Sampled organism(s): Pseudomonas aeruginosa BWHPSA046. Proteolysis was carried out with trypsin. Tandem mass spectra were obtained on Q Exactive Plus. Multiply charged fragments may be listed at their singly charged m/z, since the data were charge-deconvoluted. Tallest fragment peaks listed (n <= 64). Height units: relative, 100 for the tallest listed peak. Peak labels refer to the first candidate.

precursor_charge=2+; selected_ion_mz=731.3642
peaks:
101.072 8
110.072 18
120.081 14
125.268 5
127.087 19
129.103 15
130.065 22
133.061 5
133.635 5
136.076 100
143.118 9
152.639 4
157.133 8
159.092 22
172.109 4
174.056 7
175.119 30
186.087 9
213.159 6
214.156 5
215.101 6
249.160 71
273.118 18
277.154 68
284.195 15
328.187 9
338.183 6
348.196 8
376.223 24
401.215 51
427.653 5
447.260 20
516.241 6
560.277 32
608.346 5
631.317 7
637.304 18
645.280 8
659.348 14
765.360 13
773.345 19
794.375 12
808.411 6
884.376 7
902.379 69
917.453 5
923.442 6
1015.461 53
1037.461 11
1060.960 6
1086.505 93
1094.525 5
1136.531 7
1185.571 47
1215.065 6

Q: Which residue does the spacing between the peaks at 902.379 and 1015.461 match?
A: Here the gap is 113.082, a match for leucine or isoleucine (L/I) with its residue mass of 113.084.

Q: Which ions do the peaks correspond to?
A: 175.119 (y1+), 401.215 (y3+), 516.241 (y4+), 645.280 (y5+), 773.345 (y6+), 902.379 (y7+), 1015.461 (y8+), 1086.505 (y9+), 1185.571 (y10+), 277.154 (b2+), 376.223 (b3+), 447.260 (b4+), 884.376 (y7-H2O+), 249.160 (a2+), 213.159 (int LV), 284.195 (int LVA), 101.072 (imm. Q), 136.076 (imm. Y)

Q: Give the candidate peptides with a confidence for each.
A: YLVAIEQEDPER
P(correct): 0.99

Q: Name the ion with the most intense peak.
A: mz=136.076; ion=imm. Y; description=the immonium ion of tyrosine